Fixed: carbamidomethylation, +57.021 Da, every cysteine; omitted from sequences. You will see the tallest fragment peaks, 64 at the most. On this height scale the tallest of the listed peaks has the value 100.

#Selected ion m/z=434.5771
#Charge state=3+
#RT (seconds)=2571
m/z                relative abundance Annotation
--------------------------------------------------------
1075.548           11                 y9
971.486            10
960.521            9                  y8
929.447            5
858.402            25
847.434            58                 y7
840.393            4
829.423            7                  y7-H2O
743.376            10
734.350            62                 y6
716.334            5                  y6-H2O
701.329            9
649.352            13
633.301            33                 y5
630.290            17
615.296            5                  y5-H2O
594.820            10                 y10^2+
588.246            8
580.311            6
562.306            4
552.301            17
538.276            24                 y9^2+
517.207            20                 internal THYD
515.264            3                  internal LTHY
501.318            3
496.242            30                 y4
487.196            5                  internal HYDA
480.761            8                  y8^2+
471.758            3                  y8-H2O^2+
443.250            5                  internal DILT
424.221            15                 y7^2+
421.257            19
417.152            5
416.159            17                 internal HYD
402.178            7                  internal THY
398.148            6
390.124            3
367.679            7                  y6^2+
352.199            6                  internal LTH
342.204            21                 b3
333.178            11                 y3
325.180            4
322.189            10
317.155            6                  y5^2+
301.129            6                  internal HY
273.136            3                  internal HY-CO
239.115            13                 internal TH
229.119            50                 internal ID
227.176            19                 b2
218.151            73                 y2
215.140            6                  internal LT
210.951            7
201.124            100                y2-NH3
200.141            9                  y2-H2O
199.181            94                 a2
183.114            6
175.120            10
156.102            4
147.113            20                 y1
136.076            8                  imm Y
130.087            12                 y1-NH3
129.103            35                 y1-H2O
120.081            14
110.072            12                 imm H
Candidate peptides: {"IIDILTHYDAK": 0.99}
Modifications: none; Elemental formula: C60H96N14O18; Precursor error: +5.2 ppm; Bond coverage: 10 of 10; Organism: Homo sapiens; Neutral mass: 1300.709 Da; Order not shown by the fragments: none

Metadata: Biological source: Homo sapiens. Fragmentation by HCD.